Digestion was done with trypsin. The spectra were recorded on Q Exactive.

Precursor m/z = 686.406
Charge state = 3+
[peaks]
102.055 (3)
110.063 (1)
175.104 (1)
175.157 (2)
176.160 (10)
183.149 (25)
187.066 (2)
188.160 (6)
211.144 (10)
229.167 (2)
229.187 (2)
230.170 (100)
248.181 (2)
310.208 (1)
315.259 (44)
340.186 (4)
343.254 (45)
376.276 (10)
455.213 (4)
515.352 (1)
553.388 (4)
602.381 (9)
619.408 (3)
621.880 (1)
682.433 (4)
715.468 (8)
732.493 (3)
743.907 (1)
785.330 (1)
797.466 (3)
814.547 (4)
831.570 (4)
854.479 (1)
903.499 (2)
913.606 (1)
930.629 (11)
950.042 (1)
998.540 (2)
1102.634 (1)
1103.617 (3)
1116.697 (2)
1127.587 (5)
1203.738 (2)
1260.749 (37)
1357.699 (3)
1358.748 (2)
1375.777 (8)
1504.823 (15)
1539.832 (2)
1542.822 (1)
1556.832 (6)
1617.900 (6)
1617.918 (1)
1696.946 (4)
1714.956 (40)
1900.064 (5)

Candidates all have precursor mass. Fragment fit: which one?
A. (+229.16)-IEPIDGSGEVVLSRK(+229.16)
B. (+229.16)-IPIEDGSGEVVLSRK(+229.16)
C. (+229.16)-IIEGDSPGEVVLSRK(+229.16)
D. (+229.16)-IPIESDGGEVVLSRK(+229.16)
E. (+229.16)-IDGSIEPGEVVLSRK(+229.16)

(+229.16)-IPIEDGSGEVVLSRK(+229.16), candidate B. Compare the matched b and y ions: 17 for A, 20 for B, 11 for C, 16 for D and 11 for E.

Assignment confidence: near certain, 99%
Matched peaks: y1 (376.276), y3 (619.408), y3^2 (310.208), y4 (732.493), y5 (831.570), y6 (930.629), y8 (1116.697), y9 (1203.738), y10 (1260.749), y11 (1375.777), y12 (1504.823), y13 (1617.900), y14 (1714.956), b1 (343.254), b3 (553.388), b4 (682.433), b5 (797.466), b6 (854.479), b8 (998.540), b9 (1127.587), y2-17 (515.352), y3-17 (602.381), y4-17 (715.468), y5-17 (814.547), y6-17 (913.606), y10-18^2 (621.880), y11-17 (1358.748), y12-18^2 (743.907), y14-18 (1696.946), a1 (315.259), PI-28 internal (183.149), PI internal (211.144), PIE internal (340.186), PIED internal (455.213), immonium E (102.055), cleaved tag (230.170)